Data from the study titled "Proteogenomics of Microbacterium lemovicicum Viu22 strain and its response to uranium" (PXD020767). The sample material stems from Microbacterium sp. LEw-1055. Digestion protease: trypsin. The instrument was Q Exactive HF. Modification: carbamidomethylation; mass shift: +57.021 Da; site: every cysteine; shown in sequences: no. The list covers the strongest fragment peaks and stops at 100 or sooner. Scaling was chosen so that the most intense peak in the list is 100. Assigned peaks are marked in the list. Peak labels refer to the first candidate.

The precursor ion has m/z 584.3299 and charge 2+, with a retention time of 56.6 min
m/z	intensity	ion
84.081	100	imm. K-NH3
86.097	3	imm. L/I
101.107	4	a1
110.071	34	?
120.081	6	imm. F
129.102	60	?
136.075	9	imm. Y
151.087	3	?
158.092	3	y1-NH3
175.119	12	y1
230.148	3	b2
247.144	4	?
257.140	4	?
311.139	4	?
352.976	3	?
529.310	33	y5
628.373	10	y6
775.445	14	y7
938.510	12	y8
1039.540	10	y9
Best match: KTYFVPSLGR (very high, 99%)
Modifications: none
Chemical formula: C55H86N14O14
Calculated monoisotopic mass: 1166.6448 Da
Error: +0.4 ppm
Bond coverage: 6 of 9
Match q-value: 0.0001
Stretches of unproven order: P6-G9